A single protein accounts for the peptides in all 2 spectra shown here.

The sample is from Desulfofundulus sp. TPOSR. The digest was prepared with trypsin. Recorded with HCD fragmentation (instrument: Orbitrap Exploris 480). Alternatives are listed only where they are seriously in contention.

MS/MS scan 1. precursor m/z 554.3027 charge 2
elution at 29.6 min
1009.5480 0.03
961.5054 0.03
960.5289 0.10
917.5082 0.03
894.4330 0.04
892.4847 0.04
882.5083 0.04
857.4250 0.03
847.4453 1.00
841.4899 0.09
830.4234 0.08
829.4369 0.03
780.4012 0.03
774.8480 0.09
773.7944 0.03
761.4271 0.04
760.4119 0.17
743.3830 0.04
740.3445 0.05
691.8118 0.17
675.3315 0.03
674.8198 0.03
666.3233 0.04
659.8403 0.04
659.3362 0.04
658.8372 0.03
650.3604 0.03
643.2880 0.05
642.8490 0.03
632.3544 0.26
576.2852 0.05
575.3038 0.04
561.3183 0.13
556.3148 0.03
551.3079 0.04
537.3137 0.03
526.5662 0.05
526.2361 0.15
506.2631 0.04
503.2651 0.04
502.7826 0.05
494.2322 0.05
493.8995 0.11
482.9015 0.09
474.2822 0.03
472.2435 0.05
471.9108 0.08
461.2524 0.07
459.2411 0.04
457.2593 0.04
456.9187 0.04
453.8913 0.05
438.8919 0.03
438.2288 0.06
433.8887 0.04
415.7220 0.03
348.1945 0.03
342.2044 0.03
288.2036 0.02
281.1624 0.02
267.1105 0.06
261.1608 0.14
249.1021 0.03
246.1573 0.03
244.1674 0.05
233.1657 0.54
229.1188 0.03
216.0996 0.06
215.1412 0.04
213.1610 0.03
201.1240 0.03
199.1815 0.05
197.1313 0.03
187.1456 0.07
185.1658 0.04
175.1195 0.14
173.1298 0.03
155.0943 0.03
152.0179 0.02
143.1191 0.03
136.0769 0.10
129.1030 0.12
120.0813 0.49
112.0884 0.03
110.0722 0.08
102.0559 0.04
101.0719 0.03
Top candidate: FLSQASWIR
Conf.: very high
Close rivals: none in contention
Matched peaks: 101.07 Imm-Q, 112.09 Imm-R-17, 120.08 Imm-F, 173.13 internal-LS-28, 175.12 y1, 201.12 internal-LS, 216.10 internal-SQ, 233.17 a2, 261.16 b2, 281.16 y4(2+), 288.20 y2, 348.19 b3, 457.26 y3-17, 474.28 y3, 561.32 y4, 632.35 y5, 743.38 y6-17, 760.41 y6, 829.44 y7-18, 830.42 y7-17, 847.45 y7, 960.53 y8

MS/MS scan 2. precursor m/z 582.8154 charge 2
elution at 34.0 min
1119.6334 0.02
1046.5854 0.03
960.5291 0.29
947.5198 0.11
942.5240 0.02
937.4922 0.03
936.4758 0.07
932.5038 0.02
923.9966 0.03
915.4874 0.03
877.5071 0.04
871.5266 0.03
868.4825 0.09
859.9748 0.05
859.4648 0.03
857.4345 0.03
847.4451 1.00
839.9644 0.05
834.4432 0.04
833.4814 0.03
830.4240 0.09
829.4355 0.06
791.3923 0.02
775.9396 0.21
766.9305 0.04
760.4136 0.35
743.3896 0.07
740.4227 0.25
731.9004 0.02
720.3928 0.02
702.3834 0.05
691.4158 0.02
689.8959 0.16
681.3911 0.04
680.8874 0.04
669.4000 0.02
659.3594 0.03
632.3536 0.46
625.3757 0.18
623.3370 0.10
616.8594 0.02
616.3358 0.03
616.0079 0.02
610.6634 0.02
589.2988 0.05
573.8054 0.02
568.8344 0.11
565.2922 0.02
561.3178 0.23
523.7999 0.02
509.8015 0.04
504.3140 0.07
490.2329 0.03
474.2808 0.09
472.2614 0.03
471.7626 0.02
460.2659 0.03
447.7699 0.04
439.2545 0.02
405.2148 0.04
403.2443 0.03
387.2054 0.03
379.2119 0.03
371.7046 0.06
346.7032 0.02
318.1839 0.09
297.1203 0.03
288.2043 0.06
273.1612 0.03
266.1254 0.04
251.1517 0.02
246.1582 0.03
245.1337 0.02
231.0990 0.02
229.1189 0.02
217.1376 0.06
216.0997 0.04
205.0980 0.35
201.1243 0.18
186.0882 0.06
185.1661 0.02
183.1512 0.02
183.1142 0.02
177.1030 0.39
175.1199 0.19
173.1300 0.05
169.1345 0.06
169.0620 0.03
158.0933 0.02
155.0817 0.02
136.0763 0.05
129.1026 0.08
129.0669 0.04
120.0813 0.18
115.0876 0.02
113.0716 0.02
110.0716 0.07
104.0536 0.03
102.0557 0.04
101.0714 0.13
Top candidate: GFLSQASWIR
Conf.: very high
Close rivals: none in contention
Matched peaks: 101.07 Imm-Q, 120.08 Imm-F, 158.09 y1-17, 173.13 internal-LS-28, 175.12 y1, 177.10 a2, 183.11 internal-LS-18, 201.12 internal-LS, 205.10 b2, 216.10 internal-SQ, 288.20 y2, 318.18 b3, 371.70 y6-18(2+), 387.21 b4-18, 405.21 b4, 471.76 y8-18(2+), 474.28 y3, 561.32 y4, 573.81 p-18(2+), 632.35 y5, 743.39 y6-17, 760.41 y6, 829.44 y7-18, 830.42 y7-17, 847.45 y7, 942.52 y8-18, 960.53 y8

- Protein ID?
  Aspartate aminotransferase (SAMN02745219_03478, A0A1M6MMJ2, Desulfofundulus thermosubterraneus).

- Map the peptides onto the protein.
  GFLSQASWIR (9-18), FLSQASWIR (10-18).

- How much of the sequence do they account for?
  Coverage by residue: 10 of 395 (3%).